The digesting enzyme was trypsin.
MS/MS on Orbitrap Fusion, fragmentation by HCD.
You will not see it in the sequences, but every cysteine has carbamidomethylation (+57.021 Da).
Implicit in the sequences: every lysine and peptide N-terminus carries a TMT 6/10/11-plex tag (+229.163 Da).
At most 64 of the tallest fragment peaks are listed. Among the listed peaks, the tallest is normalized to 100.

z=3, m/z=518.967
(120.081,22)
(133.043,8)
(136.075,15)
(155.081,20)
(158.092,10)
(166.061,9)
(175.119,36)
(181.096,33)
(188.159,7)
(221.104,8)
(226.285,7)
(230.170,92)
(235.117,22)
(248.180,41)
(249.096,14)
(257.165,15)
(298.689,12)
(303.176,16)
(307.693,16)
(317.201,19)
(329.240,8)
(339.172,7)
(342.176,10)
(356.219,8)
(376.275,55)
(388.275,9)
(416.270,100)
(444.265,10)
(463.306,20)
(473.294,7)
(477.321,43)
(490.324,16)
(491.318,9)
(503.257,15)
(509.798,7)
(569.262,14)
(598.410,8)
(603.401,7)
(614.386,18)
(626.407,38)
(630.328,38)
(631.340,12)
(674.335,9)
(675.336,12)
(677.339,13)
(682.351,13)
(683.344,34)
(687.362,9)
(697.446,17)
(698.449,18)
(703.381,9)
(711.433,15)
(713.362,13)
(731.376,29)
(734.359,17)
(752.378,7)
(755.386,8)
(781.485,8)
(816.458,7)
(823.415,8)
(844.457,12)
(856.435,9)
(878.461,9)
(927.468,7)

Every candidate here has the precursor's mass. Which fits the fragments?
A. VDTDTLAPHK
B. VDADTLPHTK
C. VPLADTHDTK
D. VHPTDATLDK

VDADTLPHTK, labeled B. b and y ions matched to peaks: 3 for A, 11 for B, 3 for C and 2 for D.

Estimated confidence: 0.99
Peaks accounted for: whole tag 230.170 | y_3-H2O++ 298.689 | y_3++ 307.693 | b_1 329.240 | y_4++ 356.219 | y_1 376.275 | a_2 416.270 | b_2 444.265 | y_2 477.321 | y_3 614.386 | b_4 630.328 | a_5 703.381 | y_4 711.433 | b_5-H2O 713.362 | b_5 731.376 | b_6 844.457